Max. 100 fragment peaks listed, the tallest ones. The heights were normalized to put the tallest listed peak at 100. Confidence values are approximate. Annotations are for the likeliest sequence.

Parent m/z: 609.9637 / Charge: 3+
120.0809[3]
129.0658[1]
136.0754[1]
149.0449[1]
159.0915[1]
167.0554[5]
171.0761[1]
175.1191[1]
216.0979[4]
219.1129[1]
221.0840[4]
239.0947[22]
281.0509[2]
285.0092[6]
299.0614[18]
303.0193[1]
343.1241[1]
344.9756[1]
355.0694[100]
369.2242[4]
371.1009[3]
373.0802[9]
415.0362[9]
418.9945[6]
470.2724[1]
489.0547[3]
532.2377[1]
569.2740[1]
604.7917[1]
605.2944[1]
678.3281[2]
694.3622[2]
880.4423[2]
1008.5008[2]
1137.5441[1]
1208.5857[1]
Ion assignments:
ion	m/z
y1 +R	175.1191
y3 +PP	369.2242
y4 +T	470.2724
y6 +SH	694.3622
y7 +W	880.4423
y9 +GA	1008.5008
y10 +E	1137.5441
y10 2+	569.2740
y11 +A	1208.5857
y11 2+	604.7917
y12 2+ +F	678.3281
b2 +TN	216.0979
b4-NH3	343.1241
imm(F)	120.0809
imm(W)	159.0915
y11 2+ M+1	605.2944
Proposed peptide: TNSGIFAEGAWSHTPPR
Estimated confidence: strong
Runners-up: nothing close
PTMs: none
Chemical formula: C81H118N24O25
Theoretical neutral mass: 1826.8700 Da
Taxon: Phaffia rhodozyma
Precursor neutral mass: 1826.869 Da

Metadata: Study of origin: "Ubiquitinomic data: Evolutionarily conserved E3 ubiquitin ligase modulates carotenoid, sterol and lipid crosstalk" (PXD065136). The sample was prepared from Phaffia rhodozyma. Sample details: strain: CBS 6938; material: cells; time: 12 h culture; extract: K-ε-GG ubiquitin remnant peptide enrichment. Cleavage enzyme: trypsin. Acquired on Q Exactive HF-X with HCD.